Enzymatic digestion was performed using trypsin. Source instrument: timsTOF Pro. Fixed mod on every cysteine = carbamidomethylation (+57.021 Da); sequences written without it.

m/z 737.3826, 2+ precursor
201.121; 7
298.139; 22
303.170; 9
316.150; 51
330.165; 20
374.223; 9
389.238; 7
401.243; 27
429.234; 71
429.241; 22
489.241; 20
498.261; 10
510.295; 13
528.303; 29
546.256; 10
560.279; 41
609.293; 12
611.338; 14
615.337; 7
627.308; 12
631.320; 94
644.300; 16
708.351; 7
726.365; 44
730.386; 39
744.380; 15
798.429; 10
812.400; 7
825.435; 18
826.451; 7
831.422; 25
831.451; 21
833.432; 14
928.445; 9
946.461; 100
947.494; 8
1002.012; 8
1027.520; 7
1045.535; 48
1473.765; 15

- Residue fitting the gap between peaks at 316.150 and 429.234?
  For a gap of 113.084, the match is leucine or isoleucine (L/I), with residue mass 113.084.

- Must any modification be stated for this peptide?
  No modifications to list.

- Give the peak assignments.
  489.241 is y4, 560.279 is y5 +A, 631.320 is y6 +A, 730.386 is y7 +V, 946.461 is y9 +DT, 1045.535 is y10 +V, 201.121 is b2 +VT, 316.150 is b3 +D, 429.234 is b4 +L, 528.303 is b5 +V, 744.380 is b7 +DT, 928.445 is y9-H2O, 1027.520 is y10-H2O, 298.139 is b3-H2O, 510.295 is b5-H2O, 726.365 is b7-H2O, 825.435 is b8-H2O, 1473.765 is prec, 330.165 is internal-TDL

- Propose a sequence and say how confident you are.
  - VTDLVDTVAADAQR	0.99

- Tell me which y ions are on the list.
  y4, y5, y6, y7, y9 and y10.

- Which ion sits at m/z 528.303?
  m/z: 528.303 | Ion: b5 | Description: the first 5 residues (VTDLV), charge 1+